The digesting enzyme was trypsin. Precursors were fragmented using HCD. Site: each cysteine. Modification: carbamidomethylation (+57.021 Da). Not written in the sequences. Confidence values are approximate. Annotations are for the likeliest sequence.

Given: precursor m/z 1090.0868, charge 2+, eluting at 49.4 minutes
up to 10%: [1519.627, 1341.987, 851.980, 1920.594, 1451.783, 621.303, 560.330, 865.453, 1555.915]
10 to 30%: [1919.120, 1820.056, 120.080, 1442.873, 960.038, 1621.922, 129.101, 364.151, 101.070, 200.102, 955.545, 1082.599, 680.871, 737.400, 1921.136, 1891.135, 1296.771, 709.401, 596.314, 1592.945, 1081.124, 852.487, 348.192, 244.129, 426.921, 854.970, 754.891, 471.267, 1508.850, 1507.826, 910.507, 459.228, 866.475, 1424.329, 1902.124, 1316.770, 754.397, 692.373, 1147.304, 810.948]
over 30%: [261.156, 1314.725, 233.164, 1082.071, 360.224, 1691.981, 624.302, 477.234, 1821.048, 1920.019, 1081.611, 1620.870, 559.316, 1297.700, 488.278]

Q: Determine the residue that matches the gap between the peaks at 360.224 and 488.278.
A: A residue mass of 128.059, that of glutamine (Q), matches the observed gap of 128.054.

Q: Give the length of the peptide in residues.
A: 18 residues.

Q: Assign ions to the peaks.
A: 261.16 = b2 | 1314.73 = y11 | 233.16 = a2 | 360.22 = y3 | 624.30 = b5 | 477.23 = b4 | 1620.87 = b13 | 559.32 = y5 | 1297.70 = y11-NH3 | 488.28 = y4 | 120.08 = imm F | 129.10 = y1-H2O | 364.15 = int. SEF | 101.07 = imm Q | 200.10 = int. AQ | 737.40 = b6 | 852.49 = y14²⁺ M+1 | 348.19 = b3 | 244.13 = y2-NH3 | 459.23 = b4-H2O | 754.40 = b12²⁺ | 851.98 = y14²⁺ | 865.45 = b7

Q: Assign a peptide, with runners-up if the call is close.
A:
1. FISEFLQPNRQFLAQVNK [near certain]

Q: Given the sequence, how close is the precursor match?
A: Referenced to the computed m/z of 1090.0866, the error is +0.2 ppm.

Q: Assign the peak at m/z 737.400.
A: The peak at m/z 737.400 is assigned to b6, which represents the first 6 residues (FISEFL), charge 1+.

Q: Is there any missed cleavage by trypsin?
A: The chain stayed uncut after R10, which makes 1.

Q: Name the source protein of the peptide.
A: 2'-5'-oligoadenylate synthase 3 (OAS3, Q9Y6K5), residues 758 to 775.